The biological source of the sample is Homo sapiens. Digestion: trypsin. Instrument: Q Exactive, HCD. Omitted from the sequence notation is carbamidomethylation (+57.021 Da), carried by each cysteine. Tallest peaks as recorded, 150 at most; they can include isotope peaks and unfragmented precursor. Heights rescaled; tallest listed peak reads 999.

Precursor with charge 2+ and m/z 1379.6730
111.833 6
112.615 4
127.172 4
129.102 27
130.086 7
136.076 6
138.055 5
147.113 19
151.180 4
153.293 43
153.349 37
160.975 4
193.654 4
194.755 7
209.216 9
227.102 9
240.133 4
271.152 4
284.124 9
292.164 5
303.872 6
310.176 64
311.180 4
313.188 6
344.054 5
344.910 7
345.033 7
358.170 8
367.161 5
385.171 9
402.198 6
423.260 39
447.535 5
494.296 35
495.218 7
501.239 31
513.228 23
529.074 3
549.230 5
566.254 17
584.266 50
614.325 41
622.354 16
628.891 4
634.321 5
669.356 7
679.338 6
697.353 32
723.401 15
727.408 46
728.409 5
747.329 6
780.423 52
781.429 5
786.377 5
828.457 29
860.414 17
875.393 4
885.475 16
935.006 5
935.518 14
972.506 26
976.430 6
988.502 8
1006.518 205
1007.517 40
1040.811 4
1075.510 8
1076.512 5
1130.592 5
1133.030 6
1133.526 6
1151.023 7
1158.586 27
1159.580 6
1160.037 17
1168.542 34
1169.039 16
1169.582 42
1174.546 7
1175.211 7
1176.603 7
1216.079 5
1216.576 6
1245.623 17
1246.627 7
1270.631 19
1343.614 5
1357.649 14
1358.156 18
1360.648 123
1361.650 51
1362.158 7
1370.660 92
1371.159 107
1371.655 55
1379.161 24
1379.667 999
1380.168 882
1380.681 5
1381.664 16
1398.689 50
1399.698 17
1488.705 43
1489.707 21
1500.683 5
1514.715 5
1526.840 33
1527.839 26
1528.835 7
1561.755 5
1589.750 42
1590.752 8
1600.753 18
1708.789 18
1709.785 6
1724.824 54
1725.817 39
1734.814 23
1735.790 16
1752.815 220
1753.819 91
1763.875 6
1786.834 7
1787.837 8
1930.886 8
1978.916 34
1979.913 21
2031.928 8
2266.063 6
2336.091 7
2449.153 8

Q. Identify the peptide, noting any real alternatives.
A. RNTEILTGSWSDQTYPEGTQAIYK
Posterior probability: 0.99

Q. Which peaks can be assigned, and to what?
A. {"129.10": "y1-H2O", "130.09": "y1-NH3", "136.08": "imm. Y", "147.11": "y1", "227.10": "PE internal", "271.15": "b2", "284.12": "PEG internal", "292.16": "y2-H2O", "310.18": "y2", "311.18": "y2 M+1", "313.19": "QAI internal", "358.17": "GTQA internal", "385.17": "PEGT internal", "423.26": "y3", "494.30": "y4", "501.24": "b4", "513.23": "PEGTQ internal", "584.27": "PEGTQA internal", "614.33": "b5", "622.35": "y5", "723.40": "y6", "727.41": "b6", "728.41": "b6 M+1", "780.42": "y7", "781.43": "y7 M+1", "786.38": "b14-H2O++", "828.46": "b7", "885.48": "b8", "972.51": "b9", "988.50": "y9-H2O", "1006.52": "y9", "1007.52": "y9 M+1", "1130.59": "a10", "1133.03": "b20++", "1133.53": "b20++ M+1", "1158.59": "b10", "1159.58": "b10 M+1", "1160.04": "b21-NH3++", "1168.54": "b21++", "1169.04": "b21++ M+1", "1169.58": "y10", "1216.08": "b22-H2O++", "1216.58": "b22-H2O++ M+1", "1245.62": "b11", "1246.63": "b11 M+1", "1270.63": "y11", "1343.61": "b12-NH3", "1360.65": "b12", "1361.65": "b12 M+1", "1370.66": "prec-H2O++", "1371.16": "prec-H2O++ M+1", "1371.66": "prec-H2O++ M+2", "1379.67": "prec++", "1380.17": "prec++ M+1", "1380.68": "prec++ M+2", "1381.66": "y12-NH3", "1398.69": "y12", "1399.70": "y12 M+1", "1488.71": "b13", "1489.71": "b13 M+1", "1561.76": "a14", "1589.75": "b14", "1590.75": "b14 M+1", "1600.75": "y14", "1724.82": "a15", "1725.82": "a15 M+1", "1734.81": "b15-H2O", "1735.79": "b15-NH3", "1752.82": "b15", "1753.82": "b15 M+1", "1786.83": "y15", "1787.84": "y15 M+1", "1930.89": "y17", "1978.92": "b17", "1979.91": "b17 M+1", "2031.93": "y18", "2336.09": "b21", "2449.15": "b22"}

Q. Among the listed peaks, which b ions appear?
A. b2, b4, b5, b6, b7, b8, b9, b10, b11, b12, b13, b14, b15, b17, b20, b21 and b22.

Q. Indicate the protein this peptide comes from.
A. Complement factor H (CFH, P08603), residues 28 to 51.

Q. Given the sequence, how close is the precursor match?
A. m/z calculated: 1379.6696. Resulting error: +2.5 ppm.